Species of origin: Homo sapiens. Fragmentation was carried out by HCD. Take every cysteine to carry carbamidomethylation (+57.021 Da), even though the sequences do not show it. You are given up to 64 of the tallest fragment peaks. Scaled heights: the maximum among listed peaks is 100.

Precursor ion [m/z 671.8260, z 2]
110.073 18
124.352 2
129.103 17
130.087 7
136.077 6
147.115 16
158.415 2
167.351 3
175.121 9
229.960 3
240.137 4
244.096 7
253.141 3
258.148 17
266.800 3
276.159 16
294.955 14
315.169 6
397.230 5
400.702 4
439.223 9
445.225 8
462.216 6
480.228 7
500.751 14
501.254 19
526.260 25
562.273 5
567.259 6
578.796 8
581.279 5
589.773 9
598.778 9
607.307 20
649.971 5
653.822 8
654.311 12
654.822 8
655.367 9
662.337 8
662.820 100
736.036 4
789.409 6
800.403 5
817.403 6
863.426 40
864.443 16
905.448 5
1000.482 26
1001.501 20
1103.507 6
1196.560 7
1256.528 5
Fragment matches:
y(1) +K 147.115
y(2) +E 276.159
y(3) +Y 439.223
y(4) +S 526.260
y(7) +SLH 863.426
y(8)^2 +H 500.751
y(10)^2 +GV 578.796
y(11)^2 +G 607.307
b(3) +EGG 244.096
b(5) +VH 480.228
b(6) +S 567.259
b(8) +LH 817.403
b(11)^2 +SYE 598.778
y(1)-H2O 129.103
y(1)-NH3 130.087
y(2)-H2O 258.148
b(5)-H2O 462.216
b(7)-H2O 662.337
b(11)-H2O^2 589.773
a(8) 789.409
p-H2O^2 662.820
internal LHSY 501.254
Imm-H 110.073
Imm-Y 136.077
Match: EGGVHSLHSYEK
Estimated confidence: very high, 99%
Explained intensity: 65% | Source protein: Inosine-5'-monophosphate dehydrogenase 2 (IMPDH2, P12268) | Protein positions: 500-511 | Species: Homo sapiens | Neutral mass: 1341.637 Da